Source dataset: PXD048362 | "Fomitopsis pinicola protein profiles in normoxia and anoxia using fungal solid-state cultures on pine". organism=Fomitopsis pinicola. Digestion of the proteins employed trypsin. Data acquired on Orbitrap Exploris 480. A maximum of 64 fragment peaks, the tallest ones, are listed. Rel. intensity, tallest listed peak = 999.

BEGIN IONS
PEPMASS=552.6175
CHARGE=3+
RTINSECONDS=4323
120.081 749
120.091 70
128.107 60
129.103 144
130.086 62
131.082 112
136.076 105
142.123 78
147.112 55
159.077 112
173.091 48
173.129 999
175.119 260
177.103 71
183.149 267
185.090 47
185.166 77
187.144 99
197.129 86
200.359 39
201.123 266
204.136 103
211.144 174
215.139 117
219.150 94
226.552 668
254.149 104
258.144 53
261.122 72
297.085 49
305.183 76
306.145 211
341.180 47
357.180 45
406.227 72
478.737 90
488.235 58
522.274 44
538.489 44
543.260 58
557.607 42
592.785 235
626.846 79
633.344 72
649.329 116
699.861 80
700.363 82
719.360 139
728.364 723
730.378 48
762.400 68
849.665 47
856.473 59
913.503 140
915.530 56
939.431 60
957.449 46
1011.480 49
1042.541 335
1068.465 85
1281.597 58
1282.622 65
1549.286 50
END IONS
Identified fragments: y1 +R (175.12), y7(2+) (478.74), y8(2+) +E (543.26), y9(2+) +V (592.79), y10(2+) +L (649.33), y11(2+) +T (699.86), y12(2+) +G (728.36), b2 +SL (201.12), b3 +G (258.14), y7-NH3 (939.43), y8-NH3 (1068.47), y12-H2O(2+) (719.36), b4-H2O (341.18), a2 (173.13), TL-CO internal (187.14), TL-H2O internal (197.13), TL internal (215.14), Imm-F (120.08), y11(2+) 13C (700.36)
Ranking:
1. SLGTLVEFESRFDR: 99%
Formula: C73H114N20O24 | Explained intensity: 50% | Cleavages seen: 7 of 13 | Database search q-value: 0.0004 | Measured neutral mass: 1654.831 Da
Likely interfering peptide: SAFVPLEGFNLHVAR (3+), giving b2 (159.08), b3 (306.15), y7 (856.47), y8 (913.50), y9 (1042.54)